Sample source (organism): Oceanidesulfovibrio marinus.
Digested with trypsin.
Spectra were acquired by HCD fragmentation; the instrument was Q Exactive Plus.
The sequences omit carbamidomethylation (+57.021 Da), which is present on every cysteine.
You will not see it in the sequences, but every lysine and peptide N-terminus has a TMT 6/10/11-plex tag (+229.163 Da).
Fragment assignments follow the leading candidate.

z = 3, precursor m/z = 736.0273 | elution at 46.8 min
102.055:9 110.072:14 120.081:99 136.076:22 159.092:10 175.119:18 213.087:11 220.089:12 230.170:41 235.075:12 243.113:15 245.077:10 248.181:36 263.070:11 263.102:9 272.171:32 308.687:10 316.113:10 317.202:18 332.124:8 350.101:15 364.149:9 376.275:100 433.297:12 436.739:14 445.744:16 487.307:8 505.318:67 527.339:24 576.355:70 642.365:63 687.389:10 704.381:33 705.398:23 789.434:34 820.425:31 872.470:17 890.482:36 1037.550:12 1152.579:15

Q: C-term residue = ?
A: Lysine (K)

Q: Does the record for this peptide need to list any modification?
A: Yes, the following: oxidation on M10.

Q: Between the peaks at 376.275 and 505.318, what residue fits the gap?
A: That is a gap of 129.043, so it matches glutamate (E) (residue mass 129.043).

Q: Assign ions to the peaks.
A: 102.06 (imm. E); 120.08 (imm. F); 230.17 (cleaved tag); 235.08 (internal SM(ox)); 245.08 (internal DE); 263.07 (internal M(ox)D); 263.10 (internal DF); 316.11 (internal DEA); 317.20 (b1); 350.10 (internal DSM(ox)); 364.15 (internal DFT); 376.28 (y1); 487.31 (y2-H2O); 505.32 (y2); 527.34 (b3); 576.36 (y3); 642.37 (b4); 687.39 (y4-H2O); 705.40 (y4); 789.43 (b5); 820.43 (y5); 872.47 (b6-H2O); 890.48 (b6); 1037.55 (b7); 1152.58 (b8)

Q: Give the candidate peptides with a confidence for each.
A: SPIDFTFDSM(ox)DEAEK
Posterior probability: 99%

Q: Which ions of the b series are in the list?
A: b1, b3, b4, b5, b6, b7 and b8.

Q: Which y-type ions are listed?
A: y1, y2, y3, y4 and y5.